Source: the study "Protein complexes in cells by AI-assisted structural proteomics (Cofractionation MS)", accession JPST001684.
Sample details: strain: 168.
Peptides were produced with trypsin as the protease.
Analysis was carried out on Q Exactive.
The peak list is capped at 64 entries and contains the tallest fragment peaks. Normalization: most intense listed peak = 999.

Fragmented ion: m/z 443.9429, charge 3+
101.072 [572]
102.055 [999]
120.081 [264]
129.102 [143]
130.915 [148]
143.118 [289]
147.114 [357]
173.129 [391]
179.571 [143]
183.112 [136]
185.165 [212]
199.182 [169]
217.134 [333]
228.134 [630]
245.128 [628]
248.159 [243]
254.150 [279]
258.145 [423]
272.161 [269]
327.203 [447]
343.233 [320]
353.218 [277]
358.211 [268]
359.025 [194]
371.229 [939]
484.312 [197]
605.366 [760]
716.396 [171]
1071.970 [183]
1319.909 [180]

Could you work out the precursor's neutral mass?
1328.807 Da, which is the difference m/z − 1.00728 multiplied by 3.

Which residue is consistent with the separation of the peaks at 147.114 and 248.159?
Observed difference: 101.045. Matching residue: threonine (T). Residue mass: 101.048.

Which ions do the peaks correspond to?
147.114: y1
248.159: y2
605.366: y5
272.161: b3
371.229: b4
484.312: b5
129.102: y1-H2O
343.233: y3-H2O
716.396: y6-NH3
358.211: y6-H2O^2+
183.112: b2-H2O
254.150: b3-H2O
353.218: b4-H2O
173.129: a2
217.134: internal PF-CO
245.128: internal PF
258.145: internal SAV
101.072: imm Q
120.081: imm F

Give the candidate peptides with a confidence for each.
ISAVLLQPFLTK
Confidence: high, 99%

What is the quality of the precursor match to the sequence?
Calculated m/z 443.9429 implies an error of +0.1 ppm.

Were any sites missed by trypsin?
None present.

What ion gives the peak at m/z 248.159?
What appears at m/z 248.159 is y2, namely the last 2 residues (TK), charge 1+.